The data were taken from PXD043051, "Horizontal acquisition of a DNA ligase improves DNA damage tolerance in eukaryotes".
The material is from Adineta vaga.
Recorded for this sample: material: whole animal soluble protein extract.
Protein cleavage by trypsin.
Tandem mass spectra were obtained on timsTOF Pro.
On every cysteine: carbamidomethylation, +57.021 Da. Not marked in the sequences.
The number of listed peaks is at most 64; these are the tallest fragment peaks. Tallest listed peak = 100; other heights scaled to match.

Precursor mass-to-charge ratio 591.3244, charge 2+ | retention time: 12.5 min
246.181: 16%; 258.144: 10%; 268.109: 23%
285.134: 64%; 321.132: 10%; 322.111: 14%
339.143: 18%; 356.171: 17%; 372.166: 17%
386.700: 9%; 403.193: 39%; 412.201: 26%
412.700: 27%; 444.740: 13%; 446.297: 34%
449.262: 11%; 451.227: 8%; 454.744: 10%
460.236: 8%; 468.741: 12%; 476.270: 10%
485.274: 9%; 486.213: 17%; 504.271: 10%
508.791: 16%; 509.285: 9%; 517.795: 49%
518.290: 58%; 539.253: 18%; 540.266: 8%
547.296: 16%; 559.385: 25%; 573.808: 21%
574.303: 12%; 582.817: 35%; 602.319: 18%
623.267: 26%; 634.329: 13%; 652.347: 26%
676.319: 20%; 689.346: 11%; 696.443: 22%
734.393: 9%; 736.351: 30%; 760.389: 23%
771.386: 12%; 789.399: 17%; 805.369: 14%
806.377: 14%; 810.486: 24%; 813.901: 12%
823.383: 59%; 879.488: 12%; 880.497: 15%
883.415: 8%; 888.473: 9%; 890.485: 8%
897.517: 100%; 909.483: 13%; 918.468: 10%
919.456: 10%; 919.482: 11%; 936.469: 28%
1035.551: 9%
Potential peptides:
- FHSNHLSIVK: very strong
Formula: C54H84N16O14
Calculated monoisotopic mass: 1180.6353 Da
Precursor error: -0.9 ppm
Bonds covered: 9 of 9
Neutral mass: 1180.634 Da
Ions assigned:
mz,ion
897.52,y8
285.13,b2
823.38,b7
517.80,y9++
403.19,b7-H2O++
582.82,p-NH3++
446.30,y4
736.35,b6
936.47,b8
412.70,b7++ iso1
412.20,b7++
623.27,b5
559.39,y5
810.49,y7
696.44,y6
339.14,internal HSN
372.17,b3
486.21,b4
508.79,y9-H2O++
246.18,y2
880.50,y8-NH3
805.37,b7-H2O
879.49,y8-H2O
468.74,b8++
449.26,y8++
321.13,internal HSN-H2O
918.47,b8-H2O
919.46,b8-NH3
509.29,y9-NH3++
1035.55,b9